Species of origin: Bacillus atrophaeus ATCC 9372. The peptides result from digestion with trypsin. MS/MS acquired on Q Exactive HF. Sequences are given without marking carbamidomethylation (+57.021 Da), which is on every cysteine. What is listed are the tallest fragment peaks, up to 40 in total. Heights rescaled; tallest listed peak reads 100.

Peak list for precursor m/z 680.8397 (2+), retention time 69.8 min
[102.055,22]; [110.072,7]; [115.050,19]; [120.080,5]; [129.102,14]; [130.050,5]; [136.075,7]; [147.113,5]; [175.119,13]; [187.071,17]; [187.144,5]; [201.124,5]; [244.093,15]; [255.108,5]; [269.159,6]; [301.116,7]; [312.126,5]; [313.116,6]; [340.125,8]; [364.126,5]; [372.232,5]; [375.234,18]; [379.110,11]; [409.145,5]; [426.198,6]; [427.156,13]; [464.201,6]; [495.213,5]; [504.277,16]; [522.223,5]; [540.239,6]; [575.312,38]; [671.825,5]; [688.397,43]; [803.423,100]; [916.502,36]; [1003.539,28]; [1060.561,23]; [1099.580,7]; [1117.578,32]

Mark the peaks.
* 175.119 = y(1) +R
* 375.234 = y(3) +TV
* 504.277 = y(4) +E
* 575.312 = y(5) +A
* 688.397 = y(6) +L
* 803.423 = y(7) +D
* 916.502 = y(8) +I
* 1003.539 = y(9) +S
* 1060.561 = y(10) +G
* 1117.578 = y(11) +G
* 115.050 = b(2) +GG
* 244.093 = b(3) +E
* 301.116 = b(4) +G
* 1099.580 = y(11)-H2O
* 340.125 = b(5)-H2O
* 427.156 = b(6)-H2O
* 540.239 = b(7)-H2O
* 187.071 = internal GE
* 201.124 = internal SI
* 102.055 = imm. E

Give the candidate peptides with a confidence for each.
GGEGGSIDLAETVR, 99%

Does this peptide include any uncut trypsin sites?
None were missed.

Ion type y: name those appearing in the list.
y1, y3, y4, y5, y6, y7, y8, y9, y10 and y11.

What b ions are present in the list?
b2, b3 and b4.